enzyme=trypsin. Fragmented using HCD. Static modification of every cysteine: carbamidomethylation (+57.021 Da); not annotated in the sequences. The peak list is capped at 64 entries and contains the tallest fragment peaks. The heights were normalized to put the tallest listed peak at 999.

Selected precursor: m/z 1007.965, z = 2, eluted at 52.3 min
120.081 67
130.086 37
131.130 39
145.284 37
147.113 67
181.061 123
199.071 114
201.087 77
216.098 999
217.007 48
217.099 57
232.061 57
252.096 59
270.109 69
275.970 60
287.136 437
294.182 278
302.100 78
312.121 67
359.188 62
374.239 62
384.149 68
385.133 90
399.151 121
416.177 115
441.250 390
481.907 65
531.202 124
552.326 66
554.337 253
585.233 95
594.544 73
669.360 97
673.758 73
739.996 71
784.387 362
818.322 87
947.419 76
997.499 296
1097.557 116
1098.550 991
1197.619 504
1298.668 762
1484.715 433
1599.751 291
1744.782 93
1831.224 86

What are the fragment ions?
147.113 is y1; 294.182 is y2; 441.250 is y3; 554.337 is y4; 669.360 is y5; 784.387 is y6; 997.499 is y8; 1098.550 is y9; 1197.619 is y10; 1298.668 is y11; 1484.715 is y13; 1599.751 is y14; 216.098 is b2; 287.136 is b3; 416.177 is b4; 531.202 is b5; 818.322 is b8; 130.086 is y1-NH3; 199.071 is b2-NH3; 270.109 is b3-NH3; 399.151 is b4-NH3; 201.087 is internal AE; 302.100 is internal EDG; 120.081 is immonium F; 217.099 is b2 isotope

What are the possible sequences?
1. SQAEDGETVTNVN[Deamidated]DLFFK (98%)

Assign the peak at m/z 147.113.
m/z 147.113: y1, the last residue (K), charge 1+.

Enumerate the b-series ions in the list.
b2, b3, b4, b5 and b8.

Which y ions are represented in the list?
y1, y2, y3, y4, y5, y6, y8, y9, y10, y11, y13 and y14.